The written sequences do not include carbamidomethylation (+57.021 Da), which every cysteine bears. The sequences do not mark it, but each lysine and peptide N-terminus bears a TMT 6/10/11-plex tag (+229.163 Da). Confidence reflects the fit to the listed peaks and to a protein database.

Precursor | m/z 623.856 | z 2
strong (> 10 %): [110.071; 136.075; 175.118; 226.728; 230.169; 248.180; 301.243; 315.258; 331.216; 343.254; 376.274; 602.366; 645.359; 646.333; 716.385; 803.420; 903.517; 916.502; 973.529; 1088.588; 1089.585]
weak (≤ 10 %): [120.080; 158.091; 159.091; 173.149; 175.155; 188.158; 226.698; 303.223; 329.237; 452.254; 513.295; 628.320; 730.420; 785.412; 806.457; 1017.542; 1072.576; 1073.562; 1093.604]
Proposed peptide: TWQASLGVR
Probability correct: 99%
Runners-up: -
Molecular formula: C53[13C]4H92N15[15N]O15 | Theoretical neutral mass: 1245.7033 Da | Matched intensity: 49% | Cleavages seen: 8 of 8 | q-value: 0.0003 | Precursor neutral mass: 1245.697 Da
Ions assigned:
| m/z | ion |
|---|---|
| 158.091 | y(1)-NH3 |
| 159.091 | imm. W |
| 175.118 | y(1) |
| 230.169 | cleaved tag |
| 303.223 | a(1) |
| 331.216 | b(1) |
| 602.366 | y(6) |
| 628.320 | b(3)-NH3 |
| 645.359 | b(3) |
| 716.385 | b(4) |
| 730.420 | y(7) |
| 785.412 | b(5)-H2O |
| 803.420 | b(5) |
| 916.502 | b(6) |
| 973.529 | b(7) |
| 1072.576 | b(8) |
| 1073.562 | b(8)+i |

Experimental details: Sample species: Arabidopsis thaliana. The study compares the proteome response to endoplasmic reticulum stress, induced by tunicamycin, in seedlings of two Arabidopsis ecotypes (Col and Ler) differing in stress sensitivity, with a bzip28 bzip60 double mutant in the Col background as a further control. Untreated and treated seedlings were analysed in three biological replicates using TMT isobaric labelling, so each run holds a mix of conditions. Conditions of this sample: material: whole seedlings. Digestion enzyme: trypsin. Mass spectrometer Q Exactive, fragmentation HCD.